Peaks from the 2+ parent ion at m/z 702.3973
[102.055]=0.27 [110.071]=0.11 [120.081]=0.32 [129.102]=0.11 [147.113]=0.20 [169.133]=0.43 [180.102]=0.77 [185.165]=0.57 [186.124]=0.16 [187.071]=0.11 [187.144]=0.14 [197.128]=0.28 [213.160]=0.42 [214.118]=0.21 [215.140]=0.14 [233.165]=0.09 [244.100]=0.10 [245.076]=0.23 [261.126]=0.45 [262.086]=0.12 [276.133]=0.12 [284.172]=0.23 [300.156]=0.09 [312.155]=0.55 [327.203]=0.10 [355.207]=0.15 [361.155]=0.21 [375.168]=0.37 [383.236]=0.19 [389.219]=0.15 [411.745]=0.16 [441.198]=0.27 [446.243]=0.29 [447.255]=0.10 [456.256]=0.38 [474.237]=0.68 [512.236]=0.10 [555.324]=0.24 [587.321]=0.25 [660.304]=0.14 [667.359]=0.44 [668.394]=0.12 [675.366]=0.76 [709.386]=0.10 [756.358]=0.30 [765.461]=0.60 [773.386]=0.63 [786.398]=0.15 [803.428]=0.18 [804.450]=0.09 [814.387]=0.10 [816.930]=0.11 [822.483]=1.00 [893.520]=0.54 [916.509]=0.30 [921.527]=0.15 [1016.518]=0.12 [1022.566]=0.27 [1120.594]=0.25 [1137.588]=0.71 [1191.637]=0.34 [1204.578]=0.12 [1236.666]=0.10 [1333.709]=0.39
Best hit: LVAGFLQPSSGSIK (strong)
Modifications: none
Formula: C64H106N16O19
Calculated monoisotopic mass: 1402.7820 Da
Mass error: -1.4 ppm
Matched intensity: 25%
Cleavages seen: 6 of 13
Measured neutral mass: 1402.780 Da
Order not fixed by the main ion series: L1-V2, G4-F5, P8-I13
Matched peaks: 120.081 [Imm-F], 129.102 [y1-H2O+], 147.113 [y1+], 185.165 [a2+], 213.160 [b2+], 276.133 [int(AGF)], 389.219 [int(FLQ)], 446.243 [int(GFLQ)], 587.321 [y12-H2O++], 675.366 [y7+], 786.398 [y8-NH3+], 803.428 [y8+], 916.509 [y9+], 1120.594 [y11+], 1191.637 [y12+]
Probable co-eluting peptide: IM(+15.99)NVIGEPVDEAGPLVTAHK [z=3] - 261.126 [b2+], 284.172 [y2+], 355.207 [y3+], 375.168 [b3+], 456.256 [y4+], 474.237 [b4+], 555.324 [y5+], 765.461 [y7+], 773.386 [b7+], 822.483 [y8+], 893.520 [y9+], 1022.566 [y10+], 1137.588 [y11+], 1236.666 [y12+], 1333.709 [y13+]

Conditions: Proteins were subjected to digestion with trypsin. Recorded with HCD fragmentation (instrument: Orbitrap Exploris 480).